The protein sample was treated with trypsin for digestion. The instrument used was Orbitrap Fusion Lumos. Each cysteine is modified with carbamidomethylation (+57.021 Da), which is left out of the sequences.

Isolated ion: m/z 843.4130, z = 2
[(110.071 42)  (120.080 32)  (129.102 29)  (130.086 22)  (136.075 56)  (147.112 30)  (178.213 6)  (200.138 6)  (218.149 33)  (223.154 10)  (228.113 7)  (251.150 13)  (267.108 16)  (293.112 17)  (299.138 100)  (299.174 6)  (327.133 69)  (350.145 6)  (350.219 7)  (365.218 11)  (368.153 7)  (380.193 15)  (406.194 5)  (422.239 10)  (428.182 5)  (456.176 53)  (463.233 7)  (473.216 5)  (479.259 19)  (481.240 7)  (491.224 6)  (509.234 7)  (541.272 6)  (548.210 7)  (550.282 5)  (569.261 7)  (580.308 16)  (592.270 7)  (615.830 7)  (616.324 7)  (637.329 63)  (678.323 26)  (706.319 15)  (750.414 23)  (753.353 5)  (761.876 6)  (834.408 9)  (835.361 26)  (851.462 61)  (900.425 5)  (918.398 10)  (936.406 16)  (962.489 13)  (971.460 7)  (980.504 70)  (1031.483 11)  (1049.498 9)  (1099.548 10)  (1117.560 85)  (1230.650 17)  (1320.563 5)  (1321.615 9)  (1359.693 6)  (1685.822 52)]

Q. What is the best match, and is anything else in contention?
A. YYELHETIGTGGFAK
Estimated confidence: very high
Also possible: none

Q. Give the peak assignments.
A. 110.071 immonium H; 120.080 immonium F; 129.102 y1-H2O; 130.086 y1-NH3; 136.075 immonium Y; 147.112 y1; 200.138 y2-H2O; 218.149 y2; 223.154 int(LH-CO); 251.150 int(LH); 267.108 int(HE); 293.112 int(YE); 299.138 a2; 327.133 b2; 350.145 int(HET-H2O); 365.218 y3; 368.153 int(HET); 380.193 int(ELH); 406.194 int(YEL); 422.239 y4; 428.182 a3; 456.176 b3; 479.259 y5; 481.240 int(LHET); 509.234 int(ELHE); 550.282 y11-H2O(2+); 569.261 b4; 580.308 y6; 615.830 y12(2+); 637.329 y7; 678.323 a5; 706.319 b5; 750.414 y8; 761.876 y14(2+); 834.408 prec-H2O(2+); 835.361 b6; 851.462 y9; 918.398 b7-H2O; 936.406 b7; 962.489 y10-H2O; 980.504 y10; 1031.483 b8-H2O; 1049.498 b8; 1099.548 y11-H2O; 1117.560 y11; 1230.650 y12; 1321.615 b12; 1359.693 y13; 1685.822 prec

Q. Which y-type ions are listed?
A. y1, y2, y3, y4, y5, y6, y7, y8, y9, y10, y11, y12, y13 and y14.

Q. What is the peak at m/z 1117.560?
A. The ion at m/z 1117.560 is y11, corresponding to the last 11 residues (HETIGTGGFAK), charge 1+.

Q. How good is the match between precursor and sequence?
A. theoretical_mz=843.4121; error=+1.0 ppm.

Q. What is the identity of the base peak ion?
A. m/z 299.138 is assigned as a2, that is, the first 2 residues (YY), charge 1+, minus CO.